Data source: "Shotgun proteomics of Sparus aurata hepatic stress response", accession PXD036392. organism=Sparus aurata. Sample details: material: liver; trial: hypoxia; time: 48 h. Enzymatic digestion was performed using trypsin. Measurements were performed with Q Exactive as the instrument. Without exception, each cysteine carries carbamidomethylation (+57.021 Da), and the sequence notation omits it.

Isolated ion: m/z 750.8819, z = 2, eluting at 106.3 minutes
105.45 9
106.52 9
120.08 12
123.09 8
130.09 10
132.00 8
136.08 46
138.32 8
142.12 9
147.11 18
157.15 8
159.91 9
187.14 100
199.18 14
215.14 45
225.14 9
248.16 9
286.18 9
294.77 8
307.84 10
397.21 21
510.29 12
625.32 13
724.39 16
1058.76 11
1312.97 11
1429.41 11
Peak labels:
a2: 187.14
immonium Y: 136.08
b2: 215.14
y3: 397.21
y1: 147.11
y6: 724.39
y5: 625.32
immonium F: 120.08
y4: 510.29
y1-17: 130.09
b3: 286.18
Ranked matches:
* TIAADFSAVDIYSK | 0.99
PTMs: none; Mass error: -1.0 ppm; Share of listed intensity explained: 67%; Bonds covered: 7 of 13; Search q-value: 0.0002; Protein: Hydroxysteroid (17-beta) dehydrogenase 12b (hsd17b12b, A0A671Y4W9); Position in protein: 110-123; Organism: Sparus aurata; Neutral mass: 1499.749 Da; Order not fixed by the main ion series: T1-I2, A4-A8, Y12-S13